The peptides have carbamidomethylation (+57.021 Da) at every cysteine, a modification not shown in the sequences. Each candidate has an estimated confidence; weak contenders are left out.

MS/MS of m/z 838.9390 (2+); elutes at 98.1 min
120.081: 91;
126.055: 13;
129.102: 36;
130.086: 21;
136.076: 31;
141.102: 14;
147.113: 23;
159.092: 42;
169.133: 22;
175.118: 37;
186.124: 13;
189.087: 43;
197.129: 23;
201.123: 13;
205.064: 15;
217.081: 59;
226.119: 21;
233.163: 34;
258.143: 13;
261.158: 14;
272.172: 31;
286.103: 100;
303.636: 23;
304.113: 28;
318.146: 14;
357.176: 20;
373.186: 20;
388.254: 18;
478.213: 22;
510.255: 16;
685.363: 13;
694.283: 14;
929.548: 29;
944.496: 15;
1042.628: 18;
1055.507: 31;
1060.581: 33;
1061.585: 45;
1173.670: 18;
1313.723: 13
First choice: GELGM[Oxidation]MLSLQNVIQK 0.85 / none of these 0.15
Formula: C71H125N19O23S2 | Calculated mass: 1675.8637 Da | Mass error: -0.2 ppm | Matched intensity: 19% | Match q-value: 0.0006 | Order taken from the database: G1-G4, S8-V12, I13-Q14
Identified fragments: 129.10 [y1-H2O] | 130.09 [y1-NH3] | 147.11 [y1] | 258.14 [y2-NH3] | 357.18 [b4] | 388.25 [y3] | 929.55 [y8] | 1042.63 [y9] | 1173.67 [y10] | 1313.72 [y12-CH4SO]

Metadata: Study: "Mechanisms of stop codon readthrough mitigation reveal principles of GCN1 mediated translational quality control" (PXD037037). The study's record names Caenorhabditis elegans and Homo sapiens. Digested with trypsin. Fragmentation was carried out by HCD, with Q Exactive HF as the instrument.